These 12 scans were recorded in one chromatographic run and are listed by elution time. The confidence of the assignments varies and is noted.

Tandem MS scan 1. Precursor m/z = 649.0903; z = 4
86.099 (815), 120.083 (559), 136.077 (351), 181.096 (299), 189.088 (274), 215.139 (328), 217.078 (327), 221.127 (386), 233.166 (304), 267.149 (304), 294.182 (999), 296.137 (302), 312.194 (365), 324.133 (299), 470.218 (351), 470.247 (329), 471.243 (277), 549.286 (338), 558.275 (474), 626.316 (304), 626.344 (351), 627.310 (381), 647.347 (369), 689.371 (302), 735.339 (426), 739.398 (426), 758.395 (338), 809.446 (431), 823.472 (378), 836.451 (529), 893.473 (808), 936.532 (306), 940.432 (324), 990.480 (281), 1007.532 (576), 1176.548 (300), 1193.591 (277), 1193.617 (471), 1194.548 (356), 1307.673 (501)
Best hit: LFSEVIESAPTILWNGPLGVH[Carbamidomethyl]EK (confidence 0.25); alternatively LFSEVIESAPTILWNGPLGVHE[Carbamidomethyl]K (confidence 0.05); alternatively LFSEVIESAPTIIWNGPLGVHE[Carbamidomethyl]K (confidence 0.05)
Fragment assignments (top candidate): imm. L/I = 86.099, imm. F = 120.083, a2 = 233.166, int EVIE = 471.243, b5-H2O = 558.275, y5 = 626.316, b6 = 689.371, y6 = 739.398, y14^2 = 809.446, y7 = 836.451, y8 = 893.473, y9-NH3 = 990.480, y9 = 1007.532, y10-NH3 = 1176.548, y10 = 1193.617

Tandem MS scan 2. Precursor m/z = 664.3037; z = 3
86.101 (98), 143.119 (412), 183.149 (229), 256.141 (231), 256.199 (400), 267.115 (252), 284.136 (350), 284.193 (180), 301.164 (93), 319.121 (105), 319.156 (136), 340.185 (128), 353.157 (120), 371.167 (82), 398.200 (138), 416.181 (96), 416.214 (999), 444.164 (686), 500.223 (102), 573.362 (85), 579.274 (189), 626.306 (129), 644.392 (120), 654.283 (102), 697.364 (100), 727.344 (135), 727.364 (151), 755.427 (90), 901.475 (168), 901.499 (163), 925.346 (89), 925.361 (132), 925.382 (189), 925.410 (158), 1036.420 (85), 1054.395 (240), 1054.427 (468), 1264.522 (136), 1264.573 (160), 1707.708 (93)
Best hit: [Carbamidomethyl]-ILPWC[Carbamidomethyl]PIEC[Carbamidomethyl]WYPGDK (confidence 0.70)
Fragment assignments: a1 = 143.119, int PW-CO = 256.141, a2 = 256.199, int PW = 284.136, b2 = 284.193, y3 = 319.156, int PIE = 340.185, y4-H2O = 398.200, y4 = 416.214, y5 = 579.274, b5 = 727.364, y7 = 925.382, y8-H2O = 1036.420, y8 = 1054.427, y10 = 1264.573, y13 = 1707.708

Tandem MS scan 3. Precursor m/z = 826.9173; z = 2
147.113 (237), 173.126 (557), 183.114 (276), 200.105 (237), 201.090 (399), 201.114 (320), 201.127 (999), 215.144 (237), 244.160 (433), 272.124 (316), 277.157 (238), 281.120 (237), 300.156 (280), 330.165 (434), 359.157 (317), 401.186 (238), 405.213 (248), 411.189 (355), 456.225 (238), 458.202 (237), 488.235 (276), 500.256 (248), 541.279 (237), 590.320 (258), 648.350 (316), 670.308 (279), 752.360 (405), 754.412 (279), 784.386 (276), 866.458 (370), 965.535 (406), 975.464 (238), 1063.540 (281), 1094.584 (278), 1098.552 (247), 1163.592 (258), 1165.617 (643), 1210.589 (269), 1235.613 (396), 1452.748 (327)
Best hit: SLESAAEVLYQFAPK (confidence 0.99)
Calculated monoisotopic mass: 1651.8457 Da | Explained intensity: 51%
Fragment assignments: y1 = 147.113, a2 = 173.126, b2-H2O = 183.114, b2 = 201.127, int AAE = 272.124, int LY = 277.157, int AEV = 300.156, b3 = 330.165, int ESAA = 359.157, int LYQ = 405.213, b5 = 488.235, y5 = 590.320, b7-H2O = 670.308, y8 = 965.535, b10 = 1063.540, y9 = 1094.584, y10 = 1165.617, y13 = 1452.748

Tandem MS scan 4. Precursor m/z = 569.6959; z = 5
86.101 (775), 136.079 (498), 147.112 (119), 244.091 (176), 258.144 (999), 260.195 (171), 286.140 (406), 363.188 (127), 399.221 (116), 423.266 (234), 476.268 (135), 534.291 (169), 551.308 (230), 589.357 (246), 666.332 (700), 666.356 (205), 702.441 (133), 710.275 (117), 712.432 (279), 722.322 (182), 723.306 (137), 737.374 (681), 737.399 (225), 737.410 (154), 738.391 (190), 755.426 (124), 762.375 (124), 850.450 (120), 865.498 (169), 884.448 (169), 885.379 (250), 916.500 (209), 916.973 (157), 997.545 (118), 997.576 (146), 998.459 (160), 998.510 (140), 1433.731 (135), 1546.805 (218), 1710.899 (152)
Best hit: [Carbamidomethyl]-DILDKIELIGNENHGLYLADQYIK (confidence 0.40)
Fragment assignments: imm. Y = 136.079, y1 = 147.112, int NE = 244.091, a2 = 258.144, y2 = 260.195, b2 = 286.140, b3 = 399.221, y3 = 423.266, y4-NH3 = 534.291, y5 = 666.356, y6 = 737.374, b6-H2O = 737.410, b6-NH3 = 738.391, b6 = 755.426, b8 = 997.545

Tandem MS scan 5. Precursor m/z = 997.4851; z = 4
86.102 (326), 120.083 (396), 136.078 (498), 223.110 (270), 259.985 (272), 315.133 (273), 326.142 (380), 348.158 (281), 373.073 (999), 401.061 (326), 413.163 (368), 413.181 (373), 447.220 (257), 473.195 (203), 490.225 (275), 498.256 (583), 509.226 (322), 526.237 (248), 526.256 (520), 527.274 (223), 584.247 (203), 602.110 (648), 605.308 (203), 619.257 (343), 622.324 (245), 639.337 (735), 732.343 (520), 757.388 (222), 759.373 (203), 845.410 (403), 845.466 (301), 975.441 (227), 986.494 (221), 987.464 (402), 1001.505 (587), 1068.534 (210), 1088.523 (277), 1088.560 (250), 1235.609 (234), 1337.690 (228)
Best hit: SPNNIIPSYVITN[Deamidated]GYRPVADLDSYTFSGVLLENNDK (confidence 0.80)
Fragment assignments: imm. F = 120.083, imm. Y = 136.078, int PNN = 326.142, b4 = 413.181, int PSYV = 447.220, y4-NH3 = 473.195, y4 = 490.225, b5-NH3 = 509.226, b5 = 526.256, y5 = 619.257, b6-NH3 = 622.324, b6 = 639.337, y6 = 732.343, y7 = 845.410, b9 = 986.494, y9 = 1001.505, b10-NH3 = 1068.534, y10 = 1088.560, y11 = 1235.609

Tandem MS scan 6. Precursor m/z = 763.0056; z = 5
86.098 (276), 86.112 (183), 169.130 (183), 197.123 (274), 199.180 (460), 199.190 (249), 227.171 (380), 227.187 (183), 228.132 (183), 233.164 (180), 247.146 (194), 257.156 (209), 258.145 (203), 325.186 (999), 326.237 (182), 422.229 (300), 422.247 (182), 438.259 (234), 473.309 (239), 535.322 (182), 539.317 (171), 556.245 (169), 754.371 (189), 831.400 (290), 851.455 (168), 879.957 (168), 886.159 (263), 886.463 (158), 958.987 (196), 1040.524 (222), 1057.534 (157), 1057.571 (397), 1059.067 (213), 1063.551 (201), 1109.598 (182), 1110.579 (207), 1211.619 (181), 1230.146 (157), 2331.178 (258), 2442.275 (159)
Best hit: LIVFLNENNVPVQLTSISAPEH[Carbamidomethyl]KFEGLTQIFQK (confidence 0.20); alternatively LIVFLNENNVPVQLTSISAPEHK[Carbamidomethyl]FEGLTQIFQK (confidence 0.05); alternatively LIVFLNENNVPVQLTSISAPEHKFE[Carbamidomethyl]GLTQIFQK (confidence 0.05)
These differ only in where the modification sits.
Fragment assignments (top candidate): imm. L/I = 86.098, a2 = 199.180, b2 = 227.171, y2-NH3 = 258.145, int PVQ = 325.186, b3 = 326.237, y3 = 422.247, b4 = 473.309, y4 = 535.322, int PVQLT = 539.317, y14^2 = 879.957, y16^2 = 958.987, b9-NH3 = 1040.524, b9 = 1057.571, y18^2 = 1059.067, y19^2 = 1109.598, y21^2 = 1230.146, y21-NH3 = 2442.275

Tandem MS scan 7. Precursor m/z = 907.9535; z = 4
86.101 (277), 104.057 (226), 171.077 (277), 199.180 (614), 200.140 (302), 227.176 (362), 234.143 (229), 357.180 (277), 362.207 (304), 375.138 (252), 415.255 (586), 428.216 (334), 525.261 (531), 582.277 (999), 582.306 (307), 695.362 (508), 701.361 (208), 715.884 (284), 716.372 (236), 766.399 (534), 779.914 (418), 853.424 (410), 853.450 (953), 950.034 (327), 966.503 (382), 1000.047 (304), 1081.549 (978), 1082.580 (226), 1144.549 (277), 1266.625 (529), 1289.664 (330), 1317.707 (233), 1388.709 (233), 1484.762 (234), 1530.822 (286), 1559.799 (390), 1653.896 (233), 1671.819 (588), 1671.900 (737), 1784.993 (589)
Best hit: SEDIDTLYAHSGVQGRDLLQTLLIDSHNAGYAR (confidence 0.30); alternatively SKDIDTLYAHSGVQ[Deamidated]GRDLLQTLLIDSHNAGYAR (confidence 0.10); alternatively SKDIDTLYAHSGVQGRDLLQTLLIDSHNAGYAR selected as M+1 (confidence 0.10); alternatively SKDIDTLYAHSGVQGRDLLQTLLIDSHN[Deamidated]AGYAR (confidence 0.05)
Fragment assignments (top candidate): y13^2 = 715.884, y14^2 = 779.914, y15-H2O = 1653.896, y15 = 1671.900, y16 = 1784.993

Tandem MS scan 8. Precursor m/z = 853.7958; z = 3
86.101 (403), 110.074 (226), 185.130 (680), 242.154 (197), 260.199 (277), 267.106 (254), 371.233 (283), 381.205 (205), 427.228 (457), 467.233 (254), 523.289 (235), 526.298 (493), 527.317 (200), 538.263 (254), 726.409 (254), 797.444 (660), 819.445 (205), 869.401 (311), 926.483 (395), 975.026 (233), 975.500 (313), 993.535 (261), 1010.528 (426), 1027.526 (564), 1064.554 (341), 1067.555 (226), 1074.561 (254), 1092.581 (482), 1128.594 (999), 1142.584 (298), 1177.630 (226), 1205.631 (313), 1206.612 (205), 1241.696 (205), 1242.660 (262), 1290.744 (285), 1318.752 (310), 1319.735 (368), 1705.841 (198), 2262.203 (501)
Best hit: unknown

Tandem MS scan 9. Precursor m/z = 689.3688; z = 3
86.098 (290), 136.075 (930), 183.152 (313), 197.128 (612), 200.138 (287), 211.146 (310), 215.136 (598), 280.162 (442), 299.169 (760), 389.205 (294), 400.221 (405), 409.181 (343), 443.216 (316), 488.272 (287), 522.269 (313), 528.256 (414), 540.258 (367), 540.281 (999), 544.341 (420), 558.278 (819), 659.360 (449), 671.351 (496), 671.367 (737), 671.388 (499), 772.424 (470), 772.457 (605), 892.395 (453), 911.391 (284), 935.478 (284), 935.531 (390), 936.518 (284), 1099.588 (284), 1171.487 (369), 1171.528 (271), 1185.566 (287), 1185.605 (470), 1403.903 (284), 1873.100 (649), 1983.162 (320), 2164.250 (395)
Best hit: [Carbamidomethyl]-LQTSAIPLSYYLDILGNK (confidence 0.75)
Fragment assignments: imm. L/I = 86.098, imm. Y = 136.075, b2 = 299.169, b3 = 400.221, b5-H2O = 540.281, y5 = 544.341, b5 = 558.278, y6 = 659.360, b6 = 671.367, y7 = 772.457, y8 = 935.531, y10 = 1185.605

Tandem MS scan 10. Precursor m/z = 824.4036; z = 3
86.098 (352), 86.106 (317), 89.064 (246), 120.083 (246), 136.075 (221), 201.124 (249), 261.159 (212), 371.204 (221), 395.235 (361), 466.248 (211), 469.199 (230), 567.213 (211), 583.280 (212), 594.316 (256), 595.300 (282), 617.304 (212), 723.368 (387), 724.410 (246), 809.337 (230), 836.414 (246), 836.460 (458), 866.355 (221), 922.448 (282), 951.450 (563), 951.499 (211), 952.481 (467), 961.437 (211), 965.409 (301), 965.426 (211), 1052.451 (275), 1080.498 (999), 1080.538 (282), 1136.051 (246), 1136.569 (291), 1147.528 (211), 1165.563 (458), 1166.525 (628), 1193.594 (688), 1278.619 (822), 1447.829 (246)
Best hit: LSVGIEH[Carbamidomethyl]EQDLLEDLEQAFTK (confidence 0.25); alternatively LSVGIEHE[Carbamidomethyl]QDLLEDLEQAFTK (confidence 0.05); alternatively LSVGIE[Carbamidomethyl]HEQDLLEDLEQAFTK (confidence 0.05)
These differ only in where the modification sits.
Fragment assignments (top candidate): imm. L/I = 86.098, imm. F = 120.083, b2 = 201.124, y3 = 395.235, int H[Carbamidomethyl]EQD = 567.213, b10^2 = 583.280, y5 = 594.316, y6 = 723.368, y7 = 836.460, b8 = 922.448, y9 = 1080.538, y19^2 = 1136.051, b10-H2O = 1147.528, b10 = 1165.563, y10 = 1193.594, b11 = 1278.619

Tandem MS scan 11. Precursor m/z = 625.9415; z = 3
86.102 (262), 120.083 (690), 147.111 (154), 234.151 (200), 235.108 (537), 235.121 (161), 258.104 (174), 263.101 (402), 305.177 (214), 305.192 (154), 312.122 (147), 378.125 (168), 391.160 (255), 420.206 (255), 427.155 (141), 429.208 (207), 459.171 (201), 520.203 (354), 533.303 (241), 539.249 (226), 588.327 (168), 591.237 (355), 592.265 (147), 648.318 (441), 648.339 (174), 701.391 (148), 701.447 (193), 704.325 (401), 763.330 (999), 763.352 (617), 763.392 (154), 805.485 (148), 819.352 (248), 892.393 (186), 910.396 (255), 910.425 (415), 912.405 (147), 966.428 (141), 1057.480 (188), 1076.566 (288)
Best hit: no peptide assigned

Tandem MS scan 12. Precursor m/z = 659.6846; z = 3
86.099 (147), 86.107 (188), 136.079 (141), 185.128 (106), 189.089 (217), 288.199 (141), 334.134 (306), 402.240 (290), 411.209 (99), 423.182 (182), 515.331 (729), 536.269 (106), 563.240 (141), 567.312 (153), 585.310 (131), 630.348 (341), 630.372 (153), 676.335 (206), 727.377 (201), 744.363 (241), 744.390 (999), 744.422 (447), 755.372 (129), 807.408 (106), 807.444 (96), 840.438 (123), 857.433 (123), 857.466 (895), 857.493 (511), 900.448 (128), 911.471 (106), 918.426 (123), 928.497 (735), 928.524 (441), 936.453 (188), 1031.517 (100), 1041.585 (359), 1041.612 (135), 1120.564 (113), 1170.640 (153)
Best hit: SAYALN[Deamidated]ALELALNDLNLR selected as M+2 (confidence 0.75); alternatively SAYALNALELALNDLNLR selected as M+3 (confidence 0.15)
The 1 Da shift has two readings: isotope or deamidation.
Fragment assignments (top candidate): imm. L/I = 86.099, y2 = 288.199, y3 = 402.240, y4 = 515.331, y5 = 630.348, y6-NH3 = 727.377, y6 = 744.390, y7-NH3 = 840.438, y7 = 857.493, y8-NH3 = 911.471, y8 = 928.524, y9 = 1041.612, y10 = 1170.640

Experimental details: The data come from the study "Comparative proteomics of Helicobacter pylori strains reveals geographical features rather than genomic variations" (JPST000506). enzyme=trypsin.